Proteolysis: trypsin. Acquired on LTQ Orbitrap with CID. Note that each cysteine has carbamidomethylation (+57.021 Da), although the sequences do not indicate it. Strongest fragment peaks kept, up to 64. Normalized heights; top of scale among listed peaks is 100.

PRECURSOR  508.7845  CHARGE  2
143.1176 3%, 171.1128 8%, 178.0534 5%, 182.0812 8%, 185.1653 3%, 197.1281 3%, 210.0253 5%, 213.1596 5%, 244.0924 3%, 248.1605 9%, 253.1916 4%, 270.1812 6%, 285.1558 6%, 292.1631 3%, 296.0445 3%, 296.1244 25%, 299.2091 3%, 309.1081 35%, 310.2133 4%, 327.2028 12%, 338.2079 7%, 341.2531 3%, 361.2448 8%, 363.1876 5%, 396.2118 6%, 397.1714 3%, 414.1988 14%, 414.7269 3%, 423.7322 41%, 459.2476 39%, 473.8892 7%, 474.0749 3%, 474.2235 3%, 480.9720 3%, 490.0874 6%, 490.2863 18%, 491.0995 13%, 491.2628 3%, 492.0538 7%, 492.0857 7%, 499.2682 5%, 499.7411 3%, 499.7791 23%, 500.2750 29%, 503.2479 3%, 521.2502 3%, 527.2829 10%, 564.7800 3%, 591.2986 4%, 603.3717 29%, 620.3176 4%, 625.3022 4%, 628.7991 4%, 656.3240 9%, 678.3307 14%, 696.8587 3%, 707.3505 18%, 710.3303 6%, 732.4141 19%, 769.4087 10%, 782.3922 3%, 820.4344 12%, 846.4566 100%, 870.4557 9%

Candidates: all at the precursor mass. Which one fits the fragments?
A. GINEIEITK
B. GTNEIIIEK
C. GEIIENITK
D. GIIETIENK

It is A, GINEIEITK. Matched ions (b and y): 14 for A, 1 for B, 5 for C and 4 for D.

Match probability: 99%
Assigned peaks: 248.1605 (y2 +TK), 361.2448 (y3 +I), 490.2863 (y4 +E), 603.3717 (y5 +I), 732.4141 (y6 +E), 846.4566 (y7 +N), 423.7322 (y7^2), 171.1128 (b2 +GI), 285.1558 (b3 +N), 414.1988 (b4 +E), 527.2829 (b5 +I), 656.3240 (b6 +E), 769.4087 (b7 +I), 870.4557 (b8 +T), 414.7269 (y7-H2O^2), 397.1714 (b4-NH3), 143.1176 (a2), 499.7791 (p-H2O^2), 500.2750 (p-NH3^2), 244.0924 (int NE)